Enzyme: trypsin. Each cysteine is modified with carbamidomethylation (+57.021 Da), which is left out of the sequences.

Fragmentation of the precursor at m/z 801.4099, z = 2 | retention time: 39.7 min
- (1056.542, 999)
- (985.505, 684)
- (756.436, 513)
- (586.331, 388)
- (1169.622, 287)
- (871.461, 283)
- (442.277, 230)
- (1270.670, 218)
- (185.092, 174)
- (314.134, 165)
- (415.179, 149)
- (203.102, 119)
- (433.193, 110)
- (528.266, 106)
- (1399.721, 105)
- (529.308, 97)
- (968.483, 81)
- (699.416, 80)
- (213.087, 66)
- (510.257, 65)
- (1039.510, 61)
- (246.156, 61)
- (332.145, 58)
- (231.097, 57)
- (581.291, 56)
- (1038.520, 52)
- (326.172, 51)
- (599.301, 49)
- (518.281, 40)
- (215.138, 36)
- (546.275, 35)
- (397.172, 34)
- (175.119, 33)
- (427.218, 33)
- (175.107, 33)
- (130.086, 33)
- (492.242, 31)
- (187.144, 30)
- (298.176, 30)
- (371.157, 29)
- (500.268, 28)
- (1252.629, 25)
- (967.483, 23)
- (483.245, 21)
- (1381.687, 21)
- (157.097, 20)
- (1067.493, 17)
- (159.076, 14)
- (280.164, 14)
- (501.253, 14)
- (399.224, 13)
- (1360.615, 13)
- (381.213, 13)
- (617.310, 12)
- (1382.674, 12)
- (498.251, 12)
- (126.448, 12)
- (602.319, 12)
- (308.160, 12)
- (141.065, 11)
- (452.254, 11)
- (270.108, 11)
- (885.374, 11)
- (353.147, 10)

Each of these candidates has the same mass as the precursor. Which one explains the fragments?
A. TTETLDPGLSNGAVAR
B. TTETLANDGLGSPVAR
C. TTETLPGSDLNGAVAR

Chosen: B (TTETLANDGLGSPVAR). b and y ions matched in the spectrum: 10 for A, 18 for B and 10 for C.

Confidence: 0.99
Fragment annotation:
ion	m/z
y1 +R	175.119
y2 +A	246.156
y4 +PV	442.277
y5 +S	529.308
y6 +G	586.331
y7 +L	699.416
y8 +G	756.436
y9 +D	871.461
y10 +N	985.505
y11 +A	1056.542
y12 +L	1169.622
y13 +T	1270.670
y14 +E	1399.721
b2 +TT	203.102
b3 +E	332.145
b4 +T	433.193
b5 +L	546.275
b6 +A	617.310
y10-NH3	968.483
y11-H2O	1038.520
y11-NH3	1039.510
b2-H2O	185.092
b3-H2O	314.134
b4-H2O	415.179
b5-H2O	528.266
b6-H2O	599.301
a2	175.107
a5	518.281
int TL-CO	187.144
int TE-H2O	213.087
int TL	215.138
int TE	231.097